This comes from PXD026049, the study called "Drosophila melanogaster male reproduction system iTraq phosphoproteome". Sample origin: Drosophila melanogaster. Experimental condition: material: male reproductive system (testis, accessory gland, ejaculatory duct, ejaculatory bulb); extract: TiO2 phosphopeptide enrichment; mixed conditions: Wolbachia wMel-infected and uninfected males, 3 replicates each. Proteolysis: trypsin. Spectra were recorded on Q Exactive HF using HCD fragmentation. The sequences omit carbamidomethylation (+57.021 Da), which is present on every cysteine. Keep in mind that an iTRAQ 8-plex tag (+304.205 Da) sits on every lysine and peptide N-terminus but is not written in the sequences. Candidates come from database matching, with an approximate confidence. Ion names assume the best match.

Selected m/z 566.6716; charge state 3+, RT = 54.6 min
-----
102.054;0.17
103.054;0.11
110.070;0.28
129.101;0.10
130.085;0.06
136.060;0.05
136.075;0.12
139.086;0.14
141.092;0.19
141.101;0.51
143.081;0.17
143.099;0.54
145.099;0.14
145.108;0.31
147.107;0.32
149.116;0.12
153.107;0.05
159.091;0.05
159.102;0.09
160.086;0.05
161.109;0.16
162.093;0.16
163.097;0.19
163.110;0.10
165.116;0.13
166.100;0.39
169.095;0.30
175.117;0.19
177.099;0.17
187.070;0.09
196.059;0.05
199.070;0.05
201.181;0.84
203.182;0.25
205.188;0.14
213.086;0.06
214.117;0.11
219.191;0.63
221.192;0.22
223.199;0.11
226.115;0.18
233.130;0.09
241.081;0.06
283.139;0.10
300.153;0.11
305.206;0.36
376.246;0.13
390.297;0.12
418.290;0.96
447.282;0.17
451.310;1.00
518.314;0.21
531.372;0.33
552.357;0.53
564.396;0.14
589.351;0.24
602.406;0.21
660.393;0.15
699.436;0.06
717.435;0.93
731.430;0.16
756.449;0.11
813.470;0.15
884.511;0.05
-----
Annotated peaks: 226.115 [internal-PAG]; 300.153 [internal-LAD]; 390.297 [a1]; 418.290 [b1]; 451.310 [y1]; 531.372 [b2]; 552.357 [y2]; 602.406 [b3]; 699.436 [y3]; 717.435 [b4]; 756.449 [y4]; 813.470 [y5]; 884.511 [y6]
Candidates, best first:
1) LLADPAGGFTK 99%
Modified residues: only the fixed ones; Chemical formula: C64[13C]14H128N18[15N]2O21; Calculated monoisotopic mass: 1696.9973 Da; Precursor mass error: -2.6 ppm; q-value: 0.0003; From protein: Peroxiredoxin-5 (Prx5, Q960M4); Species: Drosophila melanogaster; Order taken from the database: none